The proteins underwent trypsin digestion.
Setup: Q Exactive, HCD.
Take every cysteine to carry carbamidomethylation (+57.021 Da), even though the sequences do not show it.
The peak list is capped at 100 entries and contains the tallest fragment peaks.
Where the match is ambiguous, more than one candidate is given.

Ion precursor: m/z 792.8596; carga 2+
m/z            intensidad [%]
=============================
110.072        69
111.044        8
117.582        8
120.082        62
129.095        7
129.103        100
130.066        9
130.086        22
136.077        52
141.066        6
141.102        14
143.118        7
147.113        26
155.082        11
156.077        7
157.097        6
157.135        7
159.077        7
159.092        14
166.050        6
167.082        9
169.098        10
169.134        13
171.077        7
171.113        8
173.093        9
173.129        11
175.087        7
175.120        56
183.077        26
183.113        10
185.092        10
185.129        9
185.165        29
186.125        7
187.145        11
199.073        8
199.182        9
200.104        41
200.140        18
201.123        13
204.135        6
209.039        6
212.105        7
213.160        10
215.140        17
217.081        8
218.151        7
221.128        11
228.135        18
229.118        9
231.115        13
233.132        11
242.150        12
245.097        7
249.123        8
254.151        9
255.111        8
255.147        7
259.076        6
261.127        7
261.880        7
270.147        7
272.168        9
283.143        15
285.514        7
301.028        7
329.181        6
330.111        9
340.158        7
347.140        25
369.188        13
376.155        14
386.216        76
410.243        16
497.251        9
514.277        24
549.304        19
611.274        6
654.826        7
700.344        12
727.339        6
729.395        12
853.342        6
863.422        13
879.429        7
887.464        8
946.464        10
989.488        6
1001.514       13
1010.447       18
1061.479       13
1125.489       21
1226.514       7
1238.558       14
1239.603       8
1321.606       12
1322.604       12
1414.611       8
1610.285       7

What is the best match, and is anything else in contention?
AQM[+15.9949]LDM[+15.9949]YWQPNR [0.90]

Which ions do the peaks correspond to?
386.22 (y3), 175.12 (y1), 136.08 (Imm-Y), 200.10 (b2), 183.08 (b2-NH3), 347.14 (b3), 514.28 (y4), 1125.49 (y8), 1010.45 (y7), 283.14 (b3-CH4SO), 376.16 (internal M[+15.9949]LD), 159.09 (Imm-W), 1238.56 (y9), 1061.48 (y8-CH4SO), 863.42 (y6), 369.19 (y3-NH3), 1322.60 (y10-CH4SO iso1), 1321.61 (y10-CH4SO), 700.34 (y5), 330.11 (b3-NH3), 497.25 (y4-NH3), 611.27 (y9-NH3 2+)

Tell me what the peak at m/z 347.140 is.
Assignment for m/z 347.140: b3, i.e. the first 3 residues (AQM), charge 1+.

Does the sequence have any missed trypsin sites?
No missed cleavages.

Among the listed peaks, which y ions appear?
y1, y3, y4, y5, y6, y7, y8 and y9.